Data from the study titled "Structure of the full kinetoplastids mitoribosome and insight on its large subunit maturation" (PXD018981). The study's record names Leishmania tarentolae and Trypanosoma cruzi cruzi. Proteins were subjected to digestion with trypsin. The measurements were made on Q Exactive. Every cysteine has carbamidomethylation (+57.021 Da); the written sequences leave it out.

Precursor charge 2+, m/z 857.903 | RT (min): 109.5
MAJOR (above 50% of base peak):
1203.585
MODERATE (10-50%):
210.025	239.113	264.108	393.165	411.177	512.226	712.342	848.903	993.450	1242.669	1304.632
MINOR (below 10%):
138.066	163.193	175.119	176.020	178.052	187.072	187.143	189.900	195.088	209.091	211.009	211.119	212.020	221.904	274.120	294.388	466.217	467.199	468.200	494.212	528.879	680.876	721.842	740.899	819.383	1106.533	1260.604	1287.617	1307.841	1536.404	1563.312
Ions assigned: 175.119: y1 +R | 819.383: y6 | 993.450: y8 +SS | 1106.533: y9 +L | 1203.585: y10 +P | 1304.632: y11 +T | 274.120: b2 +SW | 411.177: b3 +H | 512.226: b4 +T | 1287.617: y11-NH3 | 712.342: y12-H2O++ | 393.165: b3-H2O | 494.212: b4-H2O | 848.903: precursor-H2O++ | 211.119: int. HT-CO | 239.113: int. HT
What it could be:
1. SWHTPLSSPTMWER - firm, 99%
Modifications: none
Monoisotopic mass: 1713.7933 Da
Backbone bonds with an ion: 7 of 13
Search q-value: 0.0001
Measured neutral mass: 1713.791 Da
Order not fixed by the main ion series: S1-W2, P9-E13